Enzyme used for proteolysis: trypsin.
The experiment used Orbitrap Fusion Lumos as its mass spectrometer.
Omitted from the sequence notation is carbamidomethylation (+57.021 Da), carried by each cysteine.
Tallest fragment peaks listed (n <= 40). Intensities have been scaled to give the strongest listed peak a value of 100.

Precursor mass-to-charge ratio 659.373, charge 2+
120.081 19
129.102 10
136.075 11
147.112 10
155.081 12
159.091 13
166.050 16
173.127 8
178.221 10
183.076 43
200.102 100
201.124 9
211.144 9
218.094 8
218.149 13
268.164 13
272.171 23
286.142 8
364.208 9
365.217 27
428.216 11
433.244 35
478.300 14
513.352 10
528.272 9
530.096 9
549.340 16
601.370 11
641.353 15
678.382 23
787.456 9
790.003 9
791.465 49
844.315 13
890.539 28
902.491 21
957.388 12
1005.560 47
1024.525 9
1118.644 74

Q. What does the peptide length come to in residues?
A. 12 residues in total.

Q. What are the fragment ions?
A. y(1) = 147.112, y(2) = 218.149, y(3) = 365.217, y(4) = 478.300, y(5) = 549.340, y(6) = 678.382, y(7) = 791.465, y(8) = 890.539, y(9) = 1005.560, y(10) = 1118.644, b(2) = 200.102, b(4) = 428.216, y(1)-18 = 129.102, y(2)-17 = 201.124, b(2)-17 = 183.076, immonium F = 120.081

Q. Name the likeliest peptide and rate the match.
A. AQLDVLEALFAK
Confidence: 99%